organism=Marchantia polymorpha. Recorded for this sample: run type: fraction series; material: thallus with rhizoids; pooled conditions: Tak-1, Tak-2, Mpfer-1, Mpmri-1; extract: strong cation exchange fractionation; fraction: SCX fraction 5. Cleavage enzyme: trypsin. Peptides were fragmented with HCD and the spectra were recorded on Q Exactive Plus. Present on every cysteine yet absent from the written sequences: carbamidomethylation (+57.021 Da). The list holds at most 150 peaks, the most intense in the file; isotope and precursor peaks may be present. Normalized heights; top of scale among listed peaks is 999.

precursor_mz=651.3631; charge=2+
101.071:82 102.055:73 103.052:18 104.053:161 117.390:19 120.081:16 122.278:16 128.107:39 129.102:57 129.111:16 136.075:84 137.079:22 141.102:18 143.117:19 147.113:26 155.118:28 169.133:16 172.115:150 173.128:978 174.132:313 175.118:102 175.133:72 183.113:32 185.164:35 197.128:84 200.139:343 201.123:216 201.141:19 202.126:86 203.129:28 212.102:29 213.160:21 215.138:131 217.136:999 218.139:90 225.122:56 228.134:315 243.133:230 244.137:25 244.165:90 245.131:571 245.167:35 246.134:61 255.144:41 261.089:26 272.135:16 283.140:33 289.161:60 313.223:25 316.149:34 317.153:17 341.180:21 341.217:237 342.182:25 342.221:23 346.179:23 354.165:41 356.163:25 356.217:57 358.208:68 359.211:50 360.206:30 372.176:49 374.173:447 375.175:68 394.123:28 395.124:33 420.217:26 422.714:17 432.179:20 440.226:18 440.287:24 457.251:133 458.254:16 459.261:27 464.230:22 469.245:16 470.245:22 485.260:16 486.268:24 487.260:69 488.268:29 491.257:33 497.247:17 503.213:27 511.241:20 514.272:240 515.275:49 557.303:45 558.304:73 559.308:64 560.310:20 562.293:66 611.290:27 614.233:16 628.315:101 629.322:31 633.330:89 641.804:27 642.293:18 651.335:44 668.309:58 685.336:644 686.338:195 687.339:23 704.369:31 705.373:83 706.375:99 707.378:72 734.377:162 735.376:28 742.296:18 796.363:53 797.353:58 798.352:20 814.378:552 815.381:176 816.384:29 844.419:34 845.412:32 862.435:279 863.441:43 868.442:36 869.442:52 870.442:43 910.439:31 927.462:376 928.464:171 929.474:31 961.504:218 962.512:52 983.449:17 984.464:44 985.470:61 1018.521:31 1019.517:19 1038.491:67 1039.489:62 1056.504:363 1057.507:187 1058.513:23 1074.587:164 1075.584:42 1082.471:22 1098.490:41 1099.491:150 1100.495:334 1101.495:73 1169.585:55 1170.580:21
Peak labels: 101.071 -> imm Q | 175.118 -> y1 | 200.139 -> a2 | 201.141 -> a2 M+1 | 228.134 -> b2 | 313.223 -> a3 | 341.217 -> b3 | 342.221 -> b3 M+1 | 420.217 -> y4 | 422.714 -> y9-H2O²⁺ | 440.287 -> b4 | 491.257 -> y5 | 562.293 -> y6 | 633.330 -> y7 | 734.377 -> y8 | 735.376 -> y8 M+1 | 844.419 -> y9-H2O | 845.412 -> y9-NH3 | 862.435 -> y9 | 863.441 -> y9 M+1 | 961.504 -> y10 | 962.512 -> y10 M+1 | 1074.587 -> y11 | 1075.584 -> y11 M+1
Sequence: NILVQTAAASGTR, confident
Formula: C54H96N18O19; Monoisotopic mass: 1300.7099 Da; Explained intensity: 17%; Backbone bonds with an ion: 9 of 12; Precursor neutral mass: 1300.712 Da; Order taken from the database: N1-I2, S10-T12